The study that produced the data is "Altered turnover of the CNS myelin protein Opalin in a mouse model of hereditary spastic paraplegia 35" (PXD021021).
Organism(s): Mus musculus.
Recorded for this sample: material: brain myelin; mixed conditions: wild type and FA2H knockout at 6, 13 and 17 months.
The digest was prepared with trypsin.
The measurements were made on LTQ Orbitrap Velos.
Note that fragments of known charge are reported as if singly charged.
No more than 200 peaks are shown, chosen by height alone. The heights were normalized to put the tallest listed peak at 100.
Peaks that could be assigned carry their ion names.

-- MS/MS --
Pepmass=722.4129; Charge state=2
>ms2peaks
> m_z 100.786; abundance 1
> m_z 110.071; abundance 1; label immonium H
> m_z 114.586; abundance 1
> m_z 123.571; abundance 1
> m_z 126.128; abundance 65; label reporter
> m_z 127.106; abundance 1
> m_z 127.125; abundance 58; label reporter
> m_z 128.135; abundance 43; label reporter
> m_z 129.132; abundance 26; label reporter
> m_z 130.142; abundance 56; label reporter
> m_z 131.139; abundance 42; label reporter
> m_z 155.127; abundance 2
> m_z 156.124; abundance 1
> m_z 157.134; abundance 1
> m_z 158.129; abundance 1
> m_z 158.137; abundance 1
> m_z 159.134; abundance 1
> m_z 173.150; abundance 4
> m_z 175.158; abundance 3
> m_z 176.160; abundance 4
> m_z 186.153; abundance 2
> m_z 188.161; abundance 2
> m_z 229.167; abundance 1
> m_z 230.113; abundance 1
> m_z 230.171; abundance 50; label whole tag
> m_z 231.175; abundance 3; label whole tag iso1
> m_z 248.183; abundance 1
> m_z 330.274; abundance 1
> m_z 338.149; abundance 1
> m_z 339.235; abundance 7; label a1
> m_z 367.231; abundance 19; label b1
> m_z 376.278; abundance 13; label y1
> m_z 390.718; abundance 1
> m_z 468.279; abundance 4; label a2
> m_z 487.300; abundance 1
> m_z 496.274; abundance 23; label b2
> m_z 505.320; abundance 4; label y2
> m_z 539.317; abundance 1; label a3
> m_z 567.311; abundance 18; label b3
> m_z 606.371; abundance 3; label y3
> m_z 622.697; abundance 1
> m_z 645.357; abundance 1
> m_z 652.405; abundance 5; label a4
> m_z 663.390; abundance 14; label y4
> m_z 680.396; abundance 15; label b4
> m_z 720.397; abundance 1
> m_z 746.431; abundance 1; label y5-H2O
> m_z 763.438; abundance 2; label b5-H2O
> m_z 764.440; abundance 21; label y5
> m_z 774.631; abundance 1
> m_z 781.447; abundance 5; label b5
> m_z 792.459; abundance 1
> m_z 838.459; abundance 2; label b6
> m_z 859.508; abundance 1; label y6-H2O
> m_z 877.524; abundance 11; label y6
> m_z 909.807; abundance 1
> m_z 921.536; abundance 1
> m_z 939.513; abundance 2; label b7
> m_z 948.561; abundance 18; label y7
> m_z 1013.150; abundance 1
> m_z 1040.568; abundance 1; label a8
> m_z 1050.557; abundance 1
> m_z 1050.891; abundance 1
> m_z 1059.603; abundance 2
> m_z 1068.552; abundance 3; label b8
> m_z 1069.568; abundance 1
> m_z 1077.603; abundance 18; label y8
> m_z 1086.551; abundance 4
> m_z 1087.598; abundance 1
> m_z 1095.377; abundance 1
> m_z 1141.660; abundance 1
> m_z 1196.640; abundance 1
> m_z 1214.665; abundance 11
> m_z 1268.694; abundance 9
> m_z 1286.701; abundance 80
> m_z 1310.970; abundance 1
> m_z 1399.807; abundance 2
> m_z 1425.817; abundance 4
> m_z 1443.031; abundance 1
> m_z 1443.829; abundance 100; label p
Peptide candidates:
1) [+229.1629]-HEALTGTEK[+229.1629] (0.99)
PTMs: a TMT 6/10/11-plex tag on the N-terminus and a TMT 6/10/11-plex tag on K9
Molecular formula: C57[13C]8H108N14[15N]2O20
Intensity explained: 81%
Bonds covered: 8 of 8
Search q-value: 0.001
Protein's organism: Mus musculus
Measured neutral mass: 1442.811 Da
Cleavage: one end was not made by the enzyme